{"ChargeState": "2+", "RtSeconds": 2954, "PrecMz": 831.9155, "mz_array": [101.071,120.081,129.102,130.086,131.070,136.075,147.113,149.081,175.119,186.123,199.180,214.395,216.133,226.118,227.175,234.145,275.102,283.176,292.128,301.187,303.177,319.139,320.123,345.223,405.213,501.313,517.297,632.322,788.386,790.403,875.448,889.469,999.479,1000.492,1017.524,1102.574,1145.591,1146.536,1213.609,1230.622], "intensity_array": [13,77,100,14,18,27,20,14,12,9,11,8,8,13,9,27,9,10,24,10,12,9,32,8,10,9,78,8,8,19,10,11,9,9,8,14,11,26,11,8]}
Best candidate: NGFIQS[Formyl]LKDDPSVSK, probability 0.35
Observed mass: 1661.816 Da
Interpreted peaks:
m/z 129.102: y1-H2O
m/z 517.297: y5
m/z 120.081: imm F
m/z 234.145: y2
m/z 1146.536: b10
m/z 147.113: y1
m/z 130.086: y1-NH3
m/z 101.071: imm Q
m/z 1213.609: y11-H2O
m/z 875.448: y8
m/z 319.139: b3
m/z 788.386: b7
m/z 216.133: y2-H2O
m/z 632.322: y6

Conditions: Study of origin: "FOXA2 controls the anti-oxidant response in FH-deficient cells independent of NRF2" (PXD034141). This sample is of Mus musculus origin. Recorded for this sample: strain: Fh1fl/fl cell line; material: cells; genotype: wild type (Fh1 floxed); time: 48 hours culture; extract: RIME immunoprecipitation, on-bead tryptic digest. Proteolysis was carried out with trypsin. Setup: Q Exactive HF, HCD.